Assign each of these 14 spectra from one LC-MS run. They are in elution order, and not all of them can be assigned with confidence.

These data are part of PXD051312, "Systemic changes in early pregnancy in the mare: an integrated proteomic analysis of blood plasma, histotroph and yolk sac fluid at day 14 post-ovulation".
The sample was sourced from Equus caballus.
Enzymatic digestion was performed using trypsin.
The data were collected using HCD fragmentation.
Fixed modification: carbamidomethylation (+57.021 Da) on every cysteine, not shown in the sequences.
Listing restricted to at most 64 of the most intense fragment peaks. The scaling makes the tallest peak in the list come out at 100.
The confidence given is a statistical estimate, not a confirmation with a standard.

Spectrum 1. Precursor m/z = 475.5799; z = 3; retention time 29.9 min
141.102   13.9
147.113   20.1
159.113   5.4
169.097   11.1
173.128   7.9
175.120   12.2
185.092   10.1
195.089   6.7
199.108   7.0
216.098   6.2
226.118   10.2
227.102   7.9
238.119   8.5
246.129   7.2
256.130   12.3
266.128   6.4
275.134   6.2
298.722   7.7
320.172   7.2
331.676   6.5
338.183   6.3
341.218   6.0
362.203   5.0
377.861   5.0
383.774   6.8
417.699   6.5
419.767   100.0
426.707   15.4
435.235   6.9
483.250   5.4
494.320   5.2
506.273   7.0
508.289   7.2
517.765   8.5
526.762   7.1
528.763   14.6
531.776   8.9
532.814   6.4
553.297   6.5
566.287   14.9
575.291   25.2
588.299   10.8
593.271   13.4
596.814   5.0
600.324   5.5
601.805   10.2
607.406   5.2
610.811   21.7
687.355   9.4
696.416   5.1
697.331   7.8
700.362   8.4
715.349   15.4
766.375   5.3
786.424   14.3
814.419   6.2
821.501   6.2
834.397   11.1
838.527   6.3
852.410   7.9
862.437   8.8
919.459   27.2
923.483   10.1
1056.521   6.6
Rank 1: APSIHGGSGGRGVSVS, 90%
Calculated monoisotopic mass: 1423.7168 Da | Precursor mass error: +0.8 ppm | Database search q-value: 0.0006 | Protein: Keratin, type I cytoskeletal 19 (A0A3Q2L5E0) | Observed mass: 1423.718 Da
Assignments: {"919.459": "y(11)", "610.811": "b(14)++", "528.763": "y(12)++", "141.102": "a(2)", "256.130": "b(3)", "169.097": "b(2)", "601.805": "b(14)-H2O++", "862.437": "y(10)", "517.765": "b(12)++", "238.119": "b(3)-H2O", "320.172": "internal-SIH-H2O", "506.273": "b(5)", "435.235": "internal-PSIH", "1056.521": "y(12)", "338.183": "internal-SIH"}

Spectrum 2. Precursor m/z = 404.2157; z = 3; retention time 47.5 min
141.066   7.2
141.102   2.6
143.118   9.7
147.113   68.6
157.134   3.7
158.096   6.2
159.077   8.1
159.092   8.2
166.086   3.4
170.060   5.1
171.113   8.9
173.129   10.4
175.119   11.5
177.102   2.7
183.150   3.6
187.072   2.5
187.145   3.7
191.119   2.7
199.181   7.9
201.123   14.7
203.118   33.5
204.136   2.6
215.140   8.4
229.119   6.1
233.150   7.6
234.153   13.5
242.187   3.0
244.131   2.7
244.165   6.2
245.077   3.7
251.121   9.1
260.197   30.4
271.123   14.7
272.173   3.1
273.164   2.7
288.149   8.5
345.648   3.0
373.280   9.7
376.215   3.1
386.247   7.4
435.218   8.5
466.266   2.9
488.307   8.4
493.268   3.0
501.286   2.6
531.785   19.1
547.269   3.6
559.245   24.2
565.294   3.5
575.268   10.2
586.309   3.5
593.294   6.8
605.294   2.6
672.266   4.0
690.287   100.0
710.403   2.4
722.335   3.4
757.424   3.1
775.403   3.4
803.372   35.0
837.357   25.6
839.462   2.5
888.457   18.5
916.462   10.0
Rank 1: FMRASEDLLK picked at isotope +1, 99%
Calculated monoisotopic mass: 1208.6223 Da | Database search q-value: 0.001 | Protein: Nucleoside diphosphate kinase (NME1, A0A9L0RRS1) | Observed mass: 1209.625 Da (M+1 peak)
Assignments: {"147.113": "y(1)", "260.197": "y(2)", "837.357": "b(7)", "531.785": "y(9)++", "575.268": "b(5)-H2O", "373.280": "y(3)", "251.121": "a(2)", "435.218": "b(3)", "488.307": "y(4)", "593.294": "b(5)", "187.145": "y(3)++", "565.294": "a(5)", "722.335": "b(6)", "242.187": "y(2)-H2O", "466.266": "y(8)++"}

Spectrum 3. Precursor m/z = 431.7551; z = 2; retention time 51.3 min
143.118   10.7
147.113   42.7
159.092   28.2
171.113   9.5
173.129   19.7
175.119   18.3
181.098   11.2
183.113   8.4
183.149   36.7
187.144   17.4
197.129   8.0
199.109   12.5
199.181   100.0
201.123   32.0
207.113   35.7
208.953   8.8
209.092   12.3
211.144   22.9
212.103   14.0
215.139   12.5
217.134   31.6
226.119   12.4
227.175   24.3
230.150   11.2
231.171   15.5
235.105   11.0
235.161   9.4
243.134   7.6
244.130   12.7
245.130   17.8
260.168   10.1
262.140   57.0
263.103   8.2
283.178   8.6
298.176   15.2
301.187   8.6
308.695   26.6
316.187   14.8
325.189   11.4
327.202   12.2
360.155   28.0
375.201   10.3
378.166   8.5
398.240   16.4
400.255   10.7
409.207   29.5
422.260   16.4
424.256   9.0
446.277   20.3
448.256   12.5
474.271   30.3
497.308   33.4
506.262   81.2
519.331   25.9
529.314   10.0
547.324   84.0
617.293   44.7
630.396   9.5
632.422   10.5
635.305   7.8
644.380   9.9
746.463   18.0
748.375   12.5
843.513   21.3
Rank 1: TKAVFPLS, 98%
Calculated monoisotopic mass: 861.4960 Da | Precursor mass error: -0.4 ppm | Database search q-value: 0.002 | Protein: protein-glutamine gamma-glutamyltransferase (TGM3, F6YMM5) | Observed mass: 861.496 Da
Assignments: {"547.324": "b(5)", "201.123": "y(2)-H2O", "519.331": "a(5)", "298.176": "y(3)-H2O", "316.187": "y(3)", "230.150": "b(2)", "400.255": "b(4)", "529.314": "b(5)-H2O", "644.380": "b(6)", "301.187": "b(3)", "283.178": "b(3)-H2O"}

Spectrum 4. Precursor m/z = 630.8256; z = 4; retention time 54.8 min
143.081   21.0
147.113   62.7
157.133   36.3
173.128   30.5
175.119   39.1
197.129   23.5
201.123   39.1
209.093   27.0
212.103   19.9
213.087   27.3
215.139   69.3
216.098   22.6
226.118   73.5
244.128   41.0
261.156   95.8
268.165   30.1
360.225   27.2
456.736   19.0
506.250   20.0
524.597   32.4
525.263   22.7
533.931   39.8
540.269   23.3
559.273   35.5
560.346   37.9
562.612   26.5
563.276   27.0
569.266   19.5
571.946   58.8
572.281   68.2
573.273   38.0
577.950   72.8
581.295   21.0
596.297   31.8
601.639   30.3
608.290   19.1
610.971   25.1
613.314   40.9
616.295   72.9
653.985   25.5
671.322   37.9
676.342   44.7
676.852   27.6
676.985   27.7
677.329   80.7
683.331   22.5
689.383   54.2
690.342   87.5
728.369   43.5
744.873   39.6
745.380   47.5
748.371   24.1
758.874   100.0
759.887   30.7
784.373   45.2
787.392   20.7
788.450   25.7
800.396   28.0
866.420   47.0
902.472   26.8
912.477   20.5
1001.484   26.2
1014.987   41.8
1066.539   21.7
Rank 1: AASNLRDNYRFAHTNVESLVNK picked at isotope +1, 99%
Calculated monoisotopic mass: 2518.2677 Da | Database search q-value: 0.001 | Observed mass: 2519.273 Da (M+1 peak)
Assignments: {"758.874": "b(13)++", "261.156": "y(2)", "690.342": "b(12)++", "577.950": "b(15)+++", "572.281": "b(10)-H2O++", "147.113": "y(1)", "689.383": "y(6)", "866.420": "b(15)++", "728.369": "b(7)", "1014.987": "b(18)-H2O++", "244.128": "y(2)-NH3", "560.346": "y(5)", "800.396": "b(14)-H2O++", "360.225": "y(3)", "788.450": "y(7)", "653.985": "b(17)+++", "610.971": "b(16)+++", "581.295": "b(10)++", "143.081": "b(2)", "506.250": "b(13)+++", "212.103": "b(3)-H2O"}

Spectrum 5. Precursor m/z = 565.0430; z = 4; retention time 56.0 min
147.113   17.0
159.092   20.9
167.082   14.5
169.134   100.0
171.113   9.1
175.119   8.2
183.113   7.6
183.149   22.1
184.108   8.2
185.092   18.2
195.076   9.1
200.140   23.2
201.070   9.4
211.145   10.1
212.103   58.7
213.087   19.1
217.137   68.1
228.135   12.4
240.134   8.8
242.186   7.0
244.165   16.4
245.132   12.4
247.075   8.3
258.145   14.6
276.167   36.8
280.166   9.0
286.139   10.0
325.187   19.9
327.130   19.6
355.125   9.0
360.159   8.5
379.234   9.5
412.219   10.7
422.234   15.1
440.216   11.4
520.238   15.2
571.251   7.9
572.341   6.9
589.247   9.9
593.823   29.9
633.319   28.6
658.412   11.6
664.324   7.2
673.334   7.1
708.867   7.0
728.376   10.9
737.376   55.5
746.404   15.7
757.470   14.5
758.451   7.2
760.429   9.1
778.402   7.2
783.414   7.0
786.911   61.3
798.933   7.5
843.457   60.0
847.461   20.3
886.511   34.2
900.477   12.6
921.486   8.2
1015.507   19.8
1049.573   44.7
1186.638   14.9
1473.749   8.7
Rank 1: IMDPNIVGTEHYEVARGVQK picked at isotope +1, 99%
Calculated monoisotopic mass: 2255.1369 Da | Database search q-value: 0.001 | Observed mass: 2256.143 Da (M+1 peak)
Assignments: {"217.137": "a(2)", "786.911": "y(14)++", "843.457": "y(15)++", "212.103": "internal-PN", "737.376": "y(13)++", "1049.573": "y(9)", "886.511": "y(8)", "593.823": "y(10)++", "200.140": "internal-NI-CO", "325.187": "internal-PNI", "327.130": "internal-DPN", "213.087": "internal-DP", "185.092": "internal-DP-CO", "147.113": "y(1)", "1186.638": "y(10)", "258.145": "y(2)-NH3", "757.470": "y(7)", "900.477": "y(16)++", "228.135": "internal-NI", "245.132": "b(2)", "440.216": "internal-DPNI", "728.376": "y(13)-H2O++", "379.234": "y(7)++", "171.113": "internal-VA", "1473.749": "y(13)", "360.159": "b(3)", "247.075": "internal-MD", "184.108": "internal-PN-CO", "571.251": "b(5)", "778.402": "y(14)-NH3++", "708.867": "y(12)++", "783.414": "b(7)"}

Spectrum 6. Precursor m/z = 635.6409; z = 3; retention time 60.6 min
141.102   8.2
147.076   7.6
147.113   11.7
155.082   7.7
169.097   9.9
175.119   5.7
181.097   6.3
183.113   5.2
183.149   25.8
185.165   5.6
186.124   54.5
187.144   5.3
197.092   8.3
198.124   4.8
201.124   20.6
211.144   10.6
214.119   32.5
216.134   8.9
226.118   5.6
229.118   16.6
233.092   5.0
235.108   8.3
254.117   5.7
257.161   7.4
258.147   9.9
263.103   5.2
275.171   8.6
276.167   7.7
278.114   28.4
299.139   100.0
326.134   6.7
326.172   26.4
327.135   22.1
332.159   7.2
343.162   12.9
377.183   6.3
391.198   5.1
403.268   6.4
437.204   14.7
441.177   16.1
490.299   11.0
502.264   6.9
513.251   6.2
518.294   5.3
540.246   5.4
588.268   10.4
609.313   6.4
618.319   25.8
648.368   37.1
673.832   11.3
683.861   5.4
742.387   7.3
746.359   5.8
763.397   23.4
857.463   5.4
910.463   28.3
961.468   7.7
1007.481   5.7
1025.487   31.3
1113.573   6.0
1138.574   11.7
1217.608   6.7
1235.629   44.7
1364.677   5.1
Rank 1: YYNVEPLDFDGTSKQK picked at isotope +1, 99%
Calculated monoisotopic mass: 1902.9000 Da | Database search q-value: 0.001 | Protein: Beta-hexosaminidase (HEXB, F6VE62) | Observed mass: 1903.901 Da (M+1 peak)
Assignments: {"299.139": "a(2)", "186.124": "internal-NV-CO", "1235.629": "y(11)", "648.368": "y(6)", "214.119": "internal-NV", "1025.487": "y(9)", "278.114": "internal-YN", "910.463": "y(8)", "326.172": "internal-VEP", "618.319": "y(11)++", "183.149": "internal-PL-CO", "763.397": "y(7)", "327.135": "b(2)", "201.124": "internal-VE-CO", "229.118": "internal-VE", "441.177": "b(3)", "343.162": "internal-NVE", "147.113": "y(1)", "1138.574": "y(10)", "673.832": "y(12)-H2O++", "490.299": "y(4)", "211.144": "internal-PL", "588.268": "internal-PLDFD", "258.147": "y(2)-NH3", "216.134": "internal-SK", "275.171": "y(2)", "235.108": "internal-DF-CO", "257.161": "y(2)-H2O", "1217.608": "y(11)-H2O", "609.313": "y(11)-H2O++", "403.268": "y(3)", "377.183": "internal-YNV", "513.251": "y(9)++", "1007.481": "y(9)-H2O", "540.246": "b(4)", "263.103": "internal-DF", "1364.677": "y(12)", "198.124": "internal-SK-H2O"}

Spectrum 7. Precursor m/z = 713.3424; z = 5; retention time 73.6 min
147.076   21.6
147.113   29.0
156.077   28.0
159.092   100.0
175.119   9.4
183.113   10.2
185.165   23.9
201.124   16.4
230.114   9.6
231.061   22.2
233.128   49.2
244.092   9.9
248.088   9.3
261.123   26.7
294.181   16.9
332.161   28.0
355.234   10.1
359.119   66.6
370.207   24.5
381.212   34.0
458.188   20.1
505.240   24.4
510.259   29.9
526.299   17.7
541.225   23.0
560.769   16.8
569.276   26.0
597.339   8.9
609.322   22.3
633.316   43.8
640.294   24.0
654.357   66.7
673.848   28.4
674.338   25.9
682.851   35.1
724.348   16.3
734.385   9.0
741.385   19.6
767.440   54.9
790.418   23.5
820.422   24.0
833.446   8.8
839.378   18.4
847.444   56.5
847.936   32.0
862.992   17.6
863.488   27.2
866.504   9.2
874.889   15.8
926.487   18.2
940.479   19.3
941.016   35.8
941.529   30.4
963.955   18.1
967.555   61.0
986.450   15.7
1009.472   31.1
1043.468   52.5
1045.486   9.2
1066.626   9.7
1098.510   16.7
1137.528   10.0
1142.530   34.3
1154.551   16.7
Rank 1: GATEHRIEDQKVPYAVQGDHWVGFDDVESFK picked at isotope +3, 85% or GATEHRIEDQKVPYAVQ(+0.98)GDHWVGFDDVESFK picked at isotope +2, 15%
The 1 Da shift has two readings: isotope or deamidation.
Calculated monoisotopic mass: 3558.6804 Da | Observed mass: 3561.676 Da (M+3 peak)
Assignments (best match): {"159.092": "Imm-W", "1043.468": "y(9)", "633.316": "b(11)++", "682.851": "b(12)++", "1142.530": "y(10)", "381.212": "y(3)", "1009.472": "b(9)", "510.259": "y(4)", "147.113": "y(1)", "673.848": "b(12)-H2O++", "332.161": "internal-PYA", "569.276": "b(10)++", "674.338": "b(12)-NH3++", "505.240": "b(9)++", "609.322": "y(5)", "839.378": "y(7)", "294.181": "y(2)", "1098.510": "y(19)++", "724.348": "y(6)", "874.889": "y(15)-NH3++", "986.450": "y(8)", "1137.528": "b(10)", "230.114": "b(3)"}

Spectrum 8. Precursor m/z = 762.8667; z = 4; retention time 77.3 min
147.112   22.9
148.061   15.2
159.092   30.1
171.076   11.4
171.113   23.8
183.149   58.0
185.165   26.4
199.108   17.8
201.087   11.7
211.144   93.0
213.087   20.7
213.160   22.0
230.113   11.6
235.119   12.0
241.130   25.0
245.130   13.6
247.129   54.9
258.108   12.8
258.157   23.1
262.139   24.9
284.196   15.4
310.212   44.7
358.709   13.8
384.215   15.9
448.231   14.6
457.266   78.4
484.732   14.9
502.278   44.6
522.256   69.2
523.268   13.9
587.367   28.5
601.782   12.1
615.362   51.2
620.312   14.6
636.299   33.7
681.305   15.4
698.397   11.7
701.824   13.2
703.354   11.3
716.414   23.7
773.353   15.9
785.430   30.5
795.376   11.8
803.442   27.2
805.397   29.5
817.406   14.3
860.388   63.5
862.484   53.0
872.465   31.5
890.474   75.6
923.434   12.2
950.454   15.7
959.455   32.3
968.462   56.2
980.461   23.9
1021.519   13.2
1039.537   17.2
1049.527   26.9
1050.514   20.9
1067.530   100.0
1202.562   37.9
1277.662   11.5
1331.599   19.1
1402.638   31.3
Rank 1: TRPFITSSPTNGAESVAEGWVSHNPYDK picked at isotope +1, 70% or TRPFITSSPTN(+0.98)GAESVAEGWVSHNPYDK, 30%
The 1 Da shift has two readings: isotope or deamidation.
Protein: Beta-mannosidase (MANBA, A0A9L0TSA5) | Observed mass: 3047.438 Da (M+1 peak)
Assignments (best match): {"890.474": "b(8)", "522.256": "y(4)", "860.388": "y(7)", "862.484": "a(8)", "615.362": "b(5)", "502.278": "b(4)", "1202.562": "y(10)", "636.299": "y(5)", "959.455": "y(8)", "872.465": "b(8)-H2O", "1402.638": "y(12)", "785.430": "b(7)-H2O", "159.092": "Imm-W", "587.367": "a(5)", "803.442": "b(7)", "241.130": "b(2)-NH3", "262.139": "y(2)", "171.113": "internal-VA", "716.414": "b(6)", "258.157": "b(2)", "147.112": "y(1)", "1331.599": "y(11)", "199.108": "internal-PT", "773.353": "y(6)", "358.709": "b(6)++", "245.130": "internal-PF", "701.824": "y(12)++", "258.108": "internal-GAE", "923.434": "y(17)++", "601.782": "y(10)++", "201.087": "internal-AE", "698.397": "b(6)-H2O"}

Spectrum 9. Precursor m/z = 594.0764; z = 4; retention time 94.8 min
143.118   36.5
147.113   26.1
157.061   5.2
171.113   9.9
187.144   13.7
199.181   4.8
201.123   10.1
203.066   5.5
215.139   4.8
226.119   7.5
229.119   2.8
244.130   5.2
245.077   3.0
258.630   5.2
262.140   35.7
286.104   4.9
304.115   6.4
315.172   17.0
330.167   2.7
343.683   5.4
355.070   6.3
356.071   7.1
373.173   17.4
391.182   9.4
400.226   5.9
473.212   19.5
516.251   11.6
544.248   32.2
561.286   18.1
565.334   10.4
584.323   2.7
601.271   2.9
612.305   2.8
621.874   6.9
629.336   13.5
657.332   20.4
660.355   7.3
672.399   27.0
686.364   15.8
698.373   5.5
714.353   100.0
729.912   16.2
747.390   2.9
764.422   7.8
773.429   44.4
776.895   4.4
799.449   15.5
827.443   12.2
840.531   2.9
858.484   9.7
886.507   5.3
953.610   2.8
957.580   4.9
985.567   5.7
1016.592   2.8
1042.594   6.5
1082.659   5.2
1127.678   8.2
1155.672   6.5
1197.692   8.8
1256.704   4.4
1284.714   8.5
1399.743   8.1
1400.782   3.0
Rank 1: SNRDALGISDTLIRLSVGLEDK picked at isotope +1, 99%
Calculated monoisotopic mass: 2371.2707 Da | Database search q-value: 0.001 | Observed mass: 2372.276 Da (M+1 peak)
Assignments: {"714.353": "b(7)", "773.429": "y(14)++", "143.118": "internal-LG-CO", "262.140": "y(2)", "544.248": "b(5)", "672.399": "y(12)++", "147.113": "y(1)", "657.332": "b(6)", "473.212": "b(4)", "561.286": "y(5)", "373.173": "y(3)-H2O", "729.912": "y(13)++", "187.144": "internal-TL-CO", "629.336": "a(6)", "827.443": "b(8)", "516.251": "a(5)", "565.334": "y(10)++", "201.123": "internal-IS", "171.113": "internal-LG", "858.484": "y(16)++", "391.182": "y(3)", "764.422": "y(14)-H2O++", "660.355": "y(6)", "621.874": "y(11)++", "304.115": "internal-SDT", "203.066": "internal-SD", "244.130": "y(2)-H2O", "286.104": "internal-SDT-H2O", "215.139": "internal-TL", "245.077": "internal-ED", "747.390": "y(7)", "330.167": "internal-DTL"}

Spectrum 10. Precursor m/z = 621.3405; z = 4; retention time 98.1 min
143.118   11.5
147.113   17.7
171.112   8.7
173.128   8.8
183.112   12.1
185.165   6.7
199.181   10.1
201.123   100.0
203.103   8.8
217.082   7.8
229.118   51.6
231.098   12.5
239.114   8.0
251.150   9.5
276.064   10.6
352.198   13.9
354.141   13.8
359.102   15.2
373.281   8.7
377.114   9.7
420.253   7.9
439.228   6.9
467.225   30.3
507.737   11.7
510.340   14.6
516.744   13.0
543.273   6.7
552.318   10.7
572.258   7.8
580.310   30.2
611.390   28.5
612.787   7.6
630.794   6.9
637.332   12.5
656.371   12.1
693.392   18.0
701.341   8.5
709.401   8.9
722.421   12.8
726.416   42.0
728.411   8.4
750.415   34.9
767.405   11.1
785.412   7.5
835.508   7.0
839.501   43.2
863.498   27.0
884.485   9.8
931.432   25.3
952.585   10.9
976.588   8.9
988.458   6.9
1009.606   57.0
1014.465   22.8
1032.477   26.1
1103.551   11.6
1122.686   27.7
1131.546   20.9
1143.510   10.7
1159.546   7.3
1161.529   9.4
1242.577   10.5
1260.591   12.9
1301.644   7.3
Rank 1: VETELRGVCDTVLGLLDTHLIK picked at isotope +1, 99%
Calculated monoisotopic mass: 2480.3309 Da | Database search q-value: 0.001 | Observed mass: 2481.333 Da (M+1 peak)
Assignments: {"201.123": "a(2)", "1009.606": "y(9)", "229.118": "b(2)", "839.501": "y(7)", "726.416": "y(6)", "467.225": "internal-LDTH", "611.390": "y(5)", "1122.686": "y(10)", "1131.546": "a(10)", "147.113": "y(1)", "359.102": "internal-CDT-H2O", "510.340": "y(4)", "352.198": "internal-THL", "354.141": "internal-DTH", "1260.591": "b(11)", "231.098": "internal-ET", "143.118": "internal-LG-CO", "767.405": "b(7)-H2O", "952.585": "y(8)", "276.064": "internal-CD", "1242.577": "b(11)-H2O", "884.485": "b(8)", "377.114": "internal-CDT", "251.150": "internal-HL", "203.103": "internal-ET-CO", "171.112": "internal-LG", "373.281": "y(3)", "239.114": "internal-TH", "420.253": "y(7)++", "217.082": "internal-DT", "785.412": "b(7)", "1159.546": "b(10)", "630.794": "b(11)++"}

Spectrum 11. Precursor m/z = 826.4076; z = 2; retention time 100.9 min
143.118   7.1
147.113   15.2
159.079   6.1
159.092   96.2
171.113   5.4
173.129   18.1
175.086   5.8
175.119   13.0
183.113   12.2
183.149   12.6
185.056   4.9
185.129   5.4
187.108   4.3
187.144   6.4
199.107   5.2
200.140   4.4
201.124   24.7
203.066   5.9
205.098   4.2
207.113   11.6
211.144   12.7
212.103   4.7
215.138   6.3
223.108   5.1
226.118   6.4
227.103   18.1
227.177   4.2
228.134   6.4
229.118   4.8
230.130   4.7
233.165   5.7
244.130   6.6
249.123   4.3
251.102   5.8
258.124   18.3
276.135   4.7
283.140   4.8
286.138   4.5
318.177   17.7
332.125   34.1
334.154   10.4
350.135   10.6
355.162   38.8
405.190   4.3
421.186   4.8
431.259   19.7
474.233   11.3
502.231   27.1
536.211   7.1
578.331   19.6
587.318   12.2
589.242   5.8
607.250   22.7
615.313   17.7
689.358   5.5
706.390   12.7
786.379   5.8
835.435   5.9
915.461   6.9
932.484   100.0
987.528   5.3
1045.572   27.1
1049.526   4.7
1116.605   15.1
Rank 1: DSFWALPEQFLGNK, 99%
Calculated monoisotopic mass: 1650.8042 Da | Precursor mass error: -2.2 ppm | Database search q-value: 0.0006 | Protein: Basement membrane-specific heparan sulfate proteoglycan core protein (HSPG2, F7DMY7) | Observed mass: 1650.801 Da
Assignments: {"932.484": "y(8)", "159.092": "Imm-W", "355.162": "internal-PEQ", "332.125": "b(3)-H2O", "1045.572": "y(9)", "502.231": "internal-PEQF", "607.250": "b(5)", "431.259": "y(4)", "578.331": "y(5)", "258.124": "internal-WA", "227.103": "internal-PE", "318.177": "y(3)", "615.313": "internal-PEQFL", "147.113": "y(1)", "1116.605": "y(10)", "211.144": "internal-LP", "706.390": "y(6)", "183.149": "internal-LP-CO", "350.135": "b(3)", "334.154": "internal-FW", "536.211": "b(4)", "143.118": "internal-LG-CO", "915.461": "y(8)-NH3", "244.130": "y(2)-NH3", "203.066": "b(2)", "835.435": "y(7)", "589.242": "b(5)-H2O", "689.358": "y(6)-NH3", "185.129": "internal-AL", "171.113": "internal-LG", "199.107": "internal-PE-CO", "185.056": "b(2)-H2O", "421.186": "internal-SFW", "230.130": "internal-WA-CO", "276.135": "internal-QF", "405.190": "internal-FWA"}

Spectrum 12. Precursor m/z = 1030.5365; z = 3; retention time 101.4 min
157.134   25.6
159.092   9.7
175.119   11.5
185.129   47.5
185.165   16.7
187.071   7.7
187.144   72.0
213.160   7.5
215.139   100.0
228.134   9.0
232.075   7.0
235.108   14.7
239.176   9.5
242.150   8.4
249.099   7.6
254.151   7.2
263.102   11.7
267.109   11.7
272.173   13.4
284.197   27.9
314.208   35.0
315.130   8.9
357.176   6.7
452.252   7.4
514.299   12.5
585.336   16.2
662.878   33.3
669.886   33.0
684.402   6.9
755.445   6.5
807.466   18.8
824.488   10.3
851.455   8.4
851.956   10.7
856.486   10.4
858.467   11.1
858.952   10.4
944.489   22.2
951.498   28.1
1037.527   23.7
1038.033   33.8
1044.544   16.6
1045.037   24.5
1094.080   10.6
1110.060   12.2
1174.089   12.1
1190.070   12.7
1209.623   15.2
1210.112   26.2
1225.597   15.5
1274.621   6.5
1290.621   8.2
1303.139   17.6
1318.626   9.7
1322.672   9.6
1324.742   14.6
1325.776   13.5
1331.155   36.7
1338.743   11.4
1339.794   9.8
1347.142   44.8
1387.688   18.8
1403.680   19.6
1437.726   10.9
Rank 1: TLVIGGEACLWGEYVDATNLTPRLWPR picked at isotope +2, 90%
Calculated monoisotopic mass: 3086.5648 Da | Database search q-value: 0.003 | Protein: Beta-hexosaminidase (HEXB, F6VE62) | Observed mass: 3088.588 Da (M+2 peak)
Assignments: {"215.139": "b(2)", "187.144": "a(2)", "1331.155": "y(23)++", "314.208": "b(3)", "1038.033": "y(17)++ isotope", "662.878": "y(11)++", "1037.527": "y(17)++", "944.489": "y(16)++", "1387.688": "y(24)++", "807.466": "y(6)-NH3", "185.165": "internal-LV-CO", "1324.742": "y(11)", "272.173": "y(2)", "1174.089": "y(19)++", "175.119": "y(1)", "851.956": "y(14)++ isotope", "1094.080": "y(18)++", "824.488": "y(6)", "159.092": "Imm-W", "228.134": "internal-NL", "315.130": "internal-GGEA", "851.455": "y(14)++", "187.071": "internal-GE", "213.160": "internal-LV", "232.075": "internal-AC", "357.176": "internal-IGGE"}

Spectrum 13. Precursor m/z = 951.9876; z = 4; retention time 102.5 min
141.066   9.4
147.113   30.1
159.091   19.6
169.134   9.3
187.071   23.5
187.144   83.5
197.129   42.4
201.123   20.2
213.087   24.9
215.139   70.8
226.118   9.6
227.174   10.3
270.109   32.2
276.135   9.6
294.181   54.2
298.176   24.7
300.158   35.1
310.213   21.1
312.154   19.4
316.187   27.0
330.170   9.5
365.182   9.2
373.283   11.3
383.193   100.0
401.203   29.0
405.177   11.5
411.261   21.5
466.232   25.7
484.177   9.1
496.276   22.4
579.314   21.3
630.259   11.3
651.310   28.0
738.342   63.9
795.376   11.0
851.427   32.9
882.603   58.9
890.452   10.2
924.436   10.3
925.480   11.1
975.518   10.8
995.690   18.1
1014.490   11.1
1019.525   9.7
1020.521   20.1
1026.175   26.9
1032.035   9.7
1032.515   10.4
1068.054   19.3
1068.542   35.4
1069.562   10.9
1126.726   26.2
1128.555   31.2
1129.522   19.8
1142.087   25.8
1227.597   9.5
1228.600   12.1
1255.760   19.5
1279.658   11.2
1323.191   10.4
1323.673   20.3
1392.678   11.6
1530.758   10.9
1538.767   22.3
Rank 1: ADLTITLPDGYSFKFPNRLNLEAVN(+0.98)YLSANGDFK, 60% or ADLTITLPDGYSFKFPNRLNLEAVNYLSANGDFK picked at isotope +1, 20% or ADLTITLPDGYSFKFPN(+0.98)RLNLEAVNYLSANGDFK, 5%
The 1 Da shift has two readings: isotope or deamidation.
Observed mass: 3803.921 Da
Assignments (best match): {"383.193": "b(4)-H2O", "738.342": "y(7)", "294.181": "y(2)", "1068.542": "y(19)++", "300.158": "b(3)", "851.427": "y(8)", "270.109": "internal-PDG", "147.113": "y(1)", "401.203": "b(4)", "651.310": "y(6)", "316.187": "internal-TIT", "466.232": "y(4)", "298.176": "internal-TIT-H2O", "187.071": "b(2)", "496.276": "b(5)-H2O", "1129.522": "y(10)", "1279.658": "y(22)++", "1014.490": "y(9)"}

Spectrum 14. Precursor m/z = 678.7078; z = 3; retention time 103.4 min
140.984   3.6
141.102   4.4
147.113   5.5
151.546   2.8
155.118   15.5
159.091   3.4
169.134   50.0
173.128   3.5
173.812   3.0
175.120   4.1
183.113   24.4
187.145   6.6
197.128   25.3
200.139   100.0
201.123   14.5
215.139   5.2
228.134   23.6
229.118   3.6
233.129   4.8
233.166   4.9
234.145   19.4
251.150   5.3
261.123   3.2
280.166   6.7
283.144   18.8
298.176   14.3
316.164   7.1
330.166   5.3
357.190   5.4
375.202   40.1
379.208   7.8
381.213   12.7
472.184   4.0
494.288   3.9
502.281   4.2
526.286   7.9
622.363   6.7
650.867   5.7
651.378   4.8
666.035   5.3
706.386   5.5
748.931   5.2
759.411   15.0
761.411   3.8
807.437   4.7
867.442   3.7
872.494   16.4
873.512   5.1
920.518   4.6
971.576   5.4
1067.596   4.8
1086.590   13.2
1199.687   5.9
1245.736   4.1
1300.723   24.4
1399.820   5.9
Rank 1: NLFYPVTLDVLHQIFSK, 99%
Calculated monoisotopic mass: 2033.0986 Da | Precursor mass error: +1.5 ppm | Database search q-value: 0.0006 | Observed mass: 2033.102 Da
Assignments: {"200.139": "a(2)", "169.134": "internal-PV-CO", "375.202": "b(3)", "197.128": "internal-PV", "1300.723": "y(11)", "183.113": "internal-VT-H2O", "228.134": "b(2)", "234.145": "y(2)", "872.494": "y(7)", "759.411": "y(6)", "201.123": "internal-VT", "298.176": "internal-PVT", "1086.590": "y(9)", "381.213": "y(3)", "526.286": "internal-PVTLD", "379.208": "internal-LHQ", "622.363": "y(5)", "280.166": "internal-PVT-H2O", "187.145": "internal-TL-CO", "1199.687": "y(10)", "1399.820": "y(12)", "650.867": "y(11)++", "147.113": "y(1)", "971.576": "y(8)", "357.190": "b(3)-H2O", "251.150": "internal-LH", "330.166": "internal-TLD", "215.139": "internal-TL", "748.931": "y(13)++", "233.129": "internal-YP-CO", "494.288": "y(4)", "229.118": "internal-LD", "173.128": "internal-VT-CO", "261.123": "internal-YP"}